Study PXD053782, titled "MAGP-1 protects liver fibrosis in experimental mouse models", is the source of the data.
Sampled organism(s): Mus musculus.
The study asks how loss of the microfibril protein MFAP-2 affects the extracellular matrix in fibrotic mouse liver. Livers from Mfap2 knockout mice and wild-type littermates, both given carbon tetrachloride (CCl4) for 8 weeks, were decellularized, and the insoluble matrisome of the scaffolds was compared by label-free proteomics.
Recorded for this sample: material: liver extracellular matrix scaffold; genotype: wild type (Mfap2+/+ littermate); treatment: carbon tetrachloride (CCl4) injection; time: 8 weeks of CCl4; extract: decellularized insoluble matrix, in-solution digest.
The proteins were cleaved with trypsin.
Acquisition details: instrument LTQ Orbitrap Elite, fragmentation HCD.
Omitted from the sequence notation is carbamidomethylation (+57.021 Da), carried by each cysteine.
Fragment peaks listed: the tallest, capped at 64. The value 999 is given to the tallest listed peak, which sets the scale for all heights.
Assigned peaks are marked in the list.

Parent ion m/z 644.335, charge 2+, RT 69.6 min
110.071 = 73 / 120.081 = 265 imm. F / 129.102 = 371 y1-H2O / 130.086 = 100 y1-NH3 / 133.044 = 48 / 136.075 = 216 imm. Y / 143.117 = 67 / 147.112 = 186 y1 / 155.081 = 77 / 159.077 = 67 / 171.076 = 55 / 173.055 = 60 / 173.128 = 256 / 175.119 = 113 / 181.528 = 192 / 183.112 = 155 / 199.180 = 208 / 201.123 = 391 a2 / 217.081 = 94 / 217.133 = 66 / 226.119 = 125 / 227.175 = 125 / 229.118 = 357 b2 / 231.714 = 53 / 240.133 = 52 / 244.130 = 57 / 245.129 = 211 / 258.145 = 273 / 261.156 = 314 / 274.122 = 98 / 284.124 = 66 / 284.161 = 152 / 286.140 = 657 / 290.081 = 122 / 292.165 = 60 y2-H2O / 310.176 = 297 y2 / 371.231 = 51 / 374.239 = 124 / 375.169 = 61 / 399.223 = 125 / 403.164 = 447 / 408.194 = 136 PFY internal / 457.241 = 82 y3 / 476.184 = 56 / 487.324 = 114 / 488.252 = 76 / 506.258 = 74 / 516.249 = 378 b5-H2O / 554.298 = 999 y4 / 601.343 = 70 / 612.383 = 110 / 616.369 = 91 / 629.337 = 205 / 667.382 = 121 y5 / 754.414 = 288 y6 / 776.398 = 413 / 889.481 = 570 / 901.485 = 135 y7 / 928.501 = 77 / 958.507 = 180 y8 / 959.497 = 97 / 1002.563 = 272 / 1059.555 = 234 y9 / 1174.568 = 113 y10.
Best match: IDTGFSLPFYK
Confidence in the match: almost certain
Modified residues: none; Molecular formula: C63H90N12O17; Share of listed intensity explained: 42%; Bonds covered: 10 of 10; Measured neutral mass: 1286.655 Da; Order not shown by the fragments: none